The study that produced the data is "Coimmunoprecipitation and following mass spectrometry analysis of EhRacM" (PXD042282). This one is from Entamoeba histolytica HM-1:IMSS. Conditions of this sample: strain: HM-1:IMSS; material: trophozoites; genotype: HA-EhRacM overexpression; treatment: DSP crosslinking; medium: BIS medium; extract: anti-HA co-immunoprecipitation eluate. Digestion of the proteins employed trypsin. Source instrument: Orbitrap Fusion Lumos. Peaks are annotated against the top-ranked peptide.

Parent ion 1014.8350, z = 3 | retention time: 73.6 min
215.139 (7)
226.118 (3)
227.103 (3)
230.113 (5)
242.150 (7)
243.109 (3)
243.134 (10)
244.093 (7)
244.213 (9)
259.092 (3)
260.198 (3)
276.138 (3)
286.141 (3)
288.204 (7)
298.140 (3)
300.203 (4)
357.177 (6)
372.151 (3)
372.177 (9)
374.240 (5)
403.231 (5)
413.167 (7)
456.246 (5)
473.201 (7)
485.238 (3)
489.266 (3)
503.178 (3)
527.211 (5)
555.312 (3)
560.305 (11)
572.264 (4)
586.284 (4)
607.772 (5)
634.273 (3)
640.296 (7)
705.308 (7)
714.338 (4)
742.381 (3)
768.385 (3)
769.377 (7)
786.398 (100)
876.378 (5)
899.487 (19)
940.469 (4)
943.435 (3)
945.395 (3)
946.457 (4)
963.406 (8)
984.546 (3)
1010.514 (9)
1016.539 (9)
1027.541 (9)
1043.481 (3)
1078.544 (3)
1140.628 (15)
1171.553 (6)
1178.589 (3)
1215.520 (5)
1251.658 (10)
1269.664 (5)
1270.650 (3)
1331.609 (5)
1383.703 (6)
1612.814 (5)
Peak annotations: 260.198 y_2 +LK, 374.240 y_3 +N, 489.266 y_4 +D, 560.305 y_5 +A, 786.398 y_7 +PE, 899.487 y_8 +I, 1027.541 y_9 +Q, 1140.628 y_10 +L, 1269.664 y_11 +E, 1383.703 y_12 +N, 1612.814 y_14 +TQ, 243.134 b_2 +IE, 372.177 b_3 +E, 634.273 b_5 +FD, 705.308 b_6 +A, 876.378 b_8 +GN, 963.406 b_9 +S, 1331.609 b_13, 768.385 y_7-18, 769.377 y_7-17, 1010.514 y_9-17, 1251.658 y_11-18, 945.395 b_9-18, 1215.520 b_12-17, 215.139 a_2, 227.103 internal PE, 230.113 internal TQ, 242.150 internal LQ, 243.109 internal QN, 244.093 internal NE, 259.092 internal EE, 286.141 internal SPT, 298.140 internal PEA, 357.177 internal NEL, 372.151 internal QNE, 413.167 internal PEAD, 473.201 internal TQNE, 485.238 internal QNEL, 527.211 internal PEADN, 640.296 internal PEADNL
Best hit: IEEFDAGNSPTAVVTQNELQIPEADNLK
Confidence: 99%
Runners-up: nothing close
PTMs: none
Elemental formula: C131H208N34O49
Monoisotopic mass: 3041.4829 Da
Explained intensity: 77%
Bond coverage: 18 of 27
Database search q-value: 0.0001
Protein: Uncharacterized protein (EHI_120590, C4M8X0)
Protein positions: 498-525
Taxon: Entamoeba histolytica
Neutral mass: 3041.483 Da
Residues the ladder does not order: I1-E2, F4-D5, G7-N8, P10-V13, T15-Q16, P22-E23, L27-K28